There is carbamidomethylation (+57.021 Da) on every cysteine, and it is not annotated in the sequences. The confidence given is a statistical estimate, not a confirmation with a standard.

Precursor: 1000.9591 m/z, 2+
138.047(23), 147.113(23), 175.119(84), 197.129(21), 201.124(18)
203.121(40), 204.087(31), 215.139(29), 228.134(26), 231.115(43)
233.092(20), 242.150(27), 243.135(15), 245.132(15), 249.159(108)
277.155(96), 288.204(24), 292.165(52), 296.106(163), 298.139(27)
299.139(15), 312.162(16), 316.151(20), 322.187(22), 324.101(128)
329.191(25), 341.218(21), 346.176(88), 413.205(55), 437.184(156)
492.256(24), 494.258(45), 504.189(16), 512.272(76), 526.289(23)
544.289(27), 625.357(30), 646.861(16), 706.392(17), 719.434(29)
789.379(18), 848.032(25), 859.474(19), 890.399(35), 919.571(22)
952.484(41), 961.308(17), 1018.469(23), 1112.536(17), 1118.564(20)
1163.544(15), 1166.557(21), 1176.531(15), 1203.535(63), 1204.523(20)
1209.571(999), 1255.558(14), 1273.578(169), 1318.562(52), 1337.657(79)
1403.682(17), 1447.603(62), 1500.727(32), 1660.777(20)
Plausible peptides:
1. IYCYKPCYM[+15.9949]TLYGPR	confident, 99%
Theoretical neutral mass: 1999.8994 Da
Error: +2.1 ppm
Share of listed intensity explained: 51%
Bonds covered: 8 of 14
Species: Schistosoma mansoni
Peak assignments:
* 175.119 = y1
* 329.191 = y3
* 492.256 = y4
* 706.392 = y6
* 1176.531 = y9
* 1273.578 = y10
* 277.155 = b2
* 437.184 = b3
* 312.162 = y3-NH3
* 952.484 = y8-CH4SO
* 1209.571 = y10-CH4SO
* 1255.558 = y10-H2O
* 1500.727 = y12-CH4SO
* 249.159 = a2

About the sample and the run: The sample under study is from Schistosoma mansoni. Sample conditions: material: male posterior third (back end); time: adult, 45 days after mouse infection; sex: male. Digested with trypsin.